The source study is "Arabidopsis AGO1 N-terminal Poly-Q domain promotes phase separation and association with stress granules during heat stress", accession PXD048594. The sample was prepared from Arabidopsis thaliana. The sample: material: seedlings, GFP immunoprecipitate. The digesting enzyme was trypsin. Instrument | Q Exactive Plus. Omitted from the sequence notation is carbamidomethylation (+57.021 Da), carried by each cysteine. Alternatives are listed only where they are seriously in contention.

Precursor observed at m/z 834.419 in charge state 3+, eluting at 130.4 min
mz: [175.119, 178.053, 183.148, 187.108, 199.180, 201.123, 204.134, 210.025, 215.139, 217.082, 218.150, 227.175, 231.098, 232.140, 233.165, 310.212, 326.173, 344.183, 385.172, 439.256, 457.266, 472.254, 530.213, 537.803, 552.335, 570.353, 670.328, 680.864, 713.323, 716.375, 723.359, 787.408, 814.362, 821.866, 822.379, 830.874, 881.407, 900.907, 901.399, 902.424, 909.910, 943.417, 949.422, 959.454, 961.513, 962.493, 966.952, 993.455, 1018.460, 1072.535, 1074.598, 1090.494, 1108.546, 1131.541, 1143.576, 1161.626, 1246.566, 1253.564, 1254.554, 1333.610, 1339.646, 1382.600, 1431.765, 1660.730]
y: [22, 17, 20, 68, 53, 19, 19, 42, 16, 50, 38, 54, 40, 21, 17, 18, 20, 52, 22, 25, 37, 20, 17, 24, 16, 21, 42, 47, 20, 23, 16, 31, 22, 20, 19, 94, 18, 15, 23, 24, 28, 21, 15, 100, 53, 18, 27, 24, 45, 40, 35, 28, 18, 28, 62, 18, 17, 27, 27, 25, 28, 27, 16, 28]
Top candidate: LLTELLGTPTESDLGFTHNEDAK [0.99]
Modified residues: none | Molecular formula: C109H173N27O40 | Intensity explained: 40% | Bond coverage: 13 of 22 | Measured neutral mass: 2500.235 Da
Interpreted peaks: 218.150 -> y2; 713.323 -> y6; 814.362 -> y7; 1018.460 -> y9; 1131.541 -> y10; 1246.566 -> y11; 1333.610 -> y12; 1660.730 -> y15; 830.874 -> y15 2+; 881.407 -> y16 2+; 909.910 -> y17 2+; 227.175 -> b2; 457.266 -> b4; 570.353 -> b5; 201.123 -> y2-NH3; 943.417 -> y8-H2O; 821.866 -> y15-H2O 2+; 900.907 -> y17-H2O 2+; 901.399 -> y17-NH3 2+; 310.212 -> b3-H2O; 439.256 -> b4-H2O; 552.335 -> b5-H2O; 199.180 -> a2; 326.173 -> internal-LTE-H2O; 344.183 -> internal-LTE; 530.213 -> internal-PTESD
Probable second peptide in the scan: RVQLAETYLSQAALGDANADAIGR, charge 3, m/z 835.10; its peaks: 175.119 -> y1; 232.140 -> y2; 787.408 -> y8; 959.454 -> y10; 961.513 -> b8; 1072.535 -> y11; 1074.598 -> b9; 1143.576 -> y12; 1161.626 -> b10; 1431.765 -> b13